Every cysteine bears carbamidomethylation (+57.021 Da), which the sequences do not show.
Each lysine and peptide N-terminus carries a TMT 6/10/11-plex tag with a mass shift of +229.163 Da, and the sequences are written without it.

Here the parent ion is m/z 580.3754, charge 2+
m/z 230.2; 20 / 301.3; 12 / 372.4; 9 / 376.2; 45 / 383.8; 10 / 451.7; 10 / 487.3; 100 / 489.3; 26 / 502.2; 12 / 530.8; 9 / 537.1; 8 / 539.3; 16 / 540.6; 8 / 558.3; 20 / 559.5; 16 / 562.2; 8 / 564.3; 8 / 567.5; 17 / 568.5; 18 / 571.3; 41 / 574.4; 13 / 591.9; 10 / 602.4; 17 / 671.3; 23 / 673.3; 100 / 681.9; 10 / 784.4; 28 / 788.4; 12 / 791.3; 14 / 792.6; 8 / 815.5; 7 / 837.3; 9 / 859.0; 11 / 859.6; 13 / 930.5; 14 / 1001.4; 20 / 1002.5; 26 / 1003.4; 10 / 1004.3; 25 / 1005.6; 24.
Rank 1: AADALLK
Reliability: 99%
PTMs: only the fixed ones
Chemical formula: C47[13C]8H96N10[15N]2O14
Labelled peaks: b1 = 301.3 | y1 = 376.2 | b3 = 487.3 | y2 = 489.3 | b4 = 558.3 | precursor-H2O++ = 571.3 | y3 = 602.4 | b5 = 671.3 | y4 = 673.3 | b6 = 784.4 | y5 = 788.4 | y6 = 859.6

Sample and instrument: The sample was obtained from Mus musculus. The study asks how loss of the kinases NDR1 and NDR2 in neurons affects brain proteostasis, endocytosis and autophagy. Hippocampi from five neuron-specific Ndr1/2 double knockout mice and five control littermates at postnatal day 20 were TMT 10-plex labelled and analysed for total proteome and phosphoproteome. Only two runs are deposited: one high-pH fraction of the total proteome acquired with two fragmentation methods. The sample: strain: C57BL/6J background; material: hippocampus; time: postnatal day 20; extract: total proteome (phospho-enrichment flow-through), high-pH reversed-phase fraction; tmt mix: 5 control and 5 Ndr1/2 double knockout hippocampi; fraction: high-pH fraction 4. enzyme=trypsin. For these measurements the instrument was Orbitrap Eclipse and fragmentation was done by CID. The fragment scans are low resolution (about ±0.5 m/z).